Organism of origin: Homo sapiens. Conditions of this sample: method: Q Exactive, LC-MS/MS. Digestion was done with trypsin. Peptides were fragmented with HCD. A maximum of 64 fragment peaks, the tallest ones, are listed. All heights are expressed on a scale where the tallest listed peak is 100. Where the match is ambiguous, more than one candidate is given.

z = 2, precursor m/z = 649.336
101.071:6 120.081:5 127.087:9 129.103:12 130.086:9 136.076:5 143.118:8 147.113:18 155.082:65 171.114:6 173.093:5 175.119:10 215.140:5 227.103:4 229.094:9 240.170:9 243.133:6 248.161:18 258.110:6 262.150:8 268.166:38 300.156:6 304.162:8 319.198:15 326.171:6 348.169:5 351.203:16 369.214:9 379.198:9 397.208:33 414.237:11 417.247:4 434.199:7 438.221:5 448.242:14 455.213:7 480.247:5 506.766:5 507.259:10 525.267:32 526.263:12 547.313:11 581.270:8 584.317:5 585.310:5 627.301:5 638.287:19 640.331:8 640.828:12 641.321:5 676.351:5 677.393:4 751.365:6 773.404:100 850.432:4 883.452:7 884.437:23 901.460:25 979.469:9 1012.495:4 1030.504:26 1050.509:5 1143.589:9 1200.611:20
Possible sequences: {"PGLEQPEVEATK": "very high"}
Modifications: none
Elemental formula: C56H92N14O21
Theoretical neutral mass: 1296.6561 Da
Bond coverage: 11 of 11
From protein: Mevalonate kinase (MVK, Q03426)
Location: 346-357
Species: Homo sapiens
Neutral mass: 1296.657 Da
Peak labels: 101.07: imm. Q | 127.09: a2 | 129.10: y1-H2O | 130.09: y1-NH3 | 143.12: int(GL-CO) | 147.11: y1 | 155.08: b2 | 171.11: int(GL) | 173.09: int(AT) | 215.14: int(LE-CO) | 227.10: int(PE) | 240.17: a3 | 243.13: int(LE) | 248.16: y2 | 258.11: int(EQ) | 268.17: b3 | 300.16: int(GLE) | 319.20: y3 | 326.17: int(PEV) | 369.21: a4 | 379.20: b4-H2O | 397.21: b4 | 448.24: y4 | 455.21: int(PEVE) | 507.26: b5-H2O | 525.27: b5 | 547.31: y5 | 627.30: int(PEVEAT) | 640.33: precursor-H2O^2 | 640.83: precursor-NH3^2 | 676.35: y6 | 751.37: b7 | 773.40: y7 | 850.43: b8 | 883.45: y8-H2O | 884.44: y8-NH3 | 901.46: y8 | 979.47: b9 | 1012.50: y9-H2O | 1030.50: y9 | 1050.51: b10 | 1143.59: y10 | 1200.61: y11